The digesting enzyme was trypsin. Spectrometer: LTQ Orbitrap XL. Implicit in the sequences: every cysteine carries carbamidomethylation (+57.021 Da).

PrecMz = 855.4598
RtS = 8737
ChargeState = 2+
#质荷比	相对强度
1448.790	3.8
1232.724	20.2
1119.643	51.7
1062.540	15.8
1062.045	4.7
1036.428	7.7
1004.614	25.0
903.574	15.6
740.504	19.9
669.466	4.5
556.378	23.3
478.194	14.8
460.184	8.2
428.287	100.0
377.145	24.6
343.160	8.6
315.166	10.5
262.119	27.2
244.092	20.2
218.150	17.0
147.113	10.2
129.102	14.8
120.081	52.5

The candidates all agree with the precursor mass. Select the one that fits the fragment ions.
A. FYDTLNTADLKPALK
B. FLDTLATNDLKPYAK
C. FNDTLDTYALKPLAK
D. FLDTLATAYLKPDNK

Selected: C, FNDTLDTYALKPLAK.

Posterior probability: 99%
Assigned peaks: 428.287 (y4+) | 120.081 (immonium F) | 1119.643 (y10+) | 262.119 (b2+) | 1004.614 (y9+) | 377.145 (b3+) | 556.378 (y5+) | 1232.724 (y11+) | 740.504 (y7+) | 218.150 (y2+) | 903.574 (y8+) | 478.194 (b4+) | 129.102 (y1-H2O+) | 147.113 (y1+) | 460.184 (b4-H2O+) | 669.466 (y6+) | 1448.790 (y13+)